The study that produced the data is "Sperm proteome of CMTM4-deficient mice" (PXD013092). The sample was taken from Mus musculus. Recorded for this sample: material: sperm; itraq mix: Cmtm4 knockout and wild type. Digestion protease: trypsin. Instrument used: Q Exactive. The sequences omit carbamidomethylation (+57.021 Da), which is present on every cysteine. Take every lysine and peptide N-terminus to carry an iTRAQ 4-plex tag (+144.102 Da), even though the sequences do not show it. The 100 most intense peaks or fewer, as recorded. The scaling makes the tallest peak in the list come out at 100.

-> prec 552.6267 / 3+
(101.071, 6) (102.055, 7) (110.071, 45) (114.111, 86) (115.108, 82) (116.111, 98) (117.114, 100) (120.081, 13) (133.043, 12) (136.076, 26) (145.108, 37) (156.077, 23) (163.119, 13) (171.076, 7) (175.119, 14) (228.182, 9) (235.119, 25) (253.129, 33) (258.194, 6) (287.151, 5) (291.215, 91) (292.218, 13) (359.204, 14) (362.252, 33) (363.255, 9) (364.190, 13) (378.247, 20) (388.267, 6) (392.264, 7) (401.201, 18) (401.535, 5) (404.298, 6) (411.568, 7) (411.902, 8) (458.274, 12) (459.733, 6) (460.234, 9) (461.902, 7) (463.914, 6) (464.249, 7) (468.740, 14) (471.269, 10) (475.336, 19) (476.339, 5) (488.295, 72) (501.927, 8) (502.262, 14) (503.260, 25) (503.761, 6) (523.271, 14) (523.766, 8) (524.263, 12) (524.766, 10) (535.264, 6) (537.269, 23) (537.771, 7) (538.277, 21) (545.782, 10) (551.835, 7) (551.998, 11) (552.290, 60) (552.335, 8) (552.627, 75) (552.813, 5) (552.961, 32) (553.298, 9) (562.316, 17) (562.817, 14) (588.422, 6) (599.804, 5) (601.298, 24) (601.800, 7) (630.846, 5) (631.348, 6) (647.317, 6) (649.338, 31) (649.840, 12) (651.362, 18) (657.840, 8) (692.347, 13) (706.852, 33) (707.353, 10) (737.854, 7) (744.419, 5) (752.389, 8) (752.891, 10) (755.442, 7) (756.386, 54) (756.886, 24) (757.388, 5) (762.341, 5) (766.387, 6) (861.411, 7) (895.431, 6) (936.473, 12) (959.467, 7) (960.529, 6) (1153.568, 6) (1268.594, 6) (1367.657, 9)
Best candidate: VDVFREDLCSK
Estimated confidence: 99%
Precursor mass error: -0.6 ppm
From protein: Proteasome activator complex subunit 1 (Psme1, P97371)
Position in protein: 14-24
Measured neutral mass: 1654.858 Da
Order not fixed by the main ion series: F4-R5, L8-C9
What each peak is:
291.215	y1 +K
378.247	y2 +S
651.362	y4 +LC
766.387	y5 +D
895.431	y6 +E
599.804	y8++ +FR
649.338	y9++ +V
706.852	y10++ +D
359.204	b2 +VD
458.274	b3 +V
503.260	b7++
744.419	b5-NH3
552.627	precursor+++
102.055	immonium E
120.081	immonium F
133.043	immonium C(cam)
145.108	whole tag
114.111	reporter
115.108	reporter
116.111	reporter
117.114	reporter
292.218	y1 M+1
503.761	b7++ M+1
552.961	precursor+++ M+1
553.298	precursor+++ M+2
649.840	y9++ M+1
707.353	y10++ M+1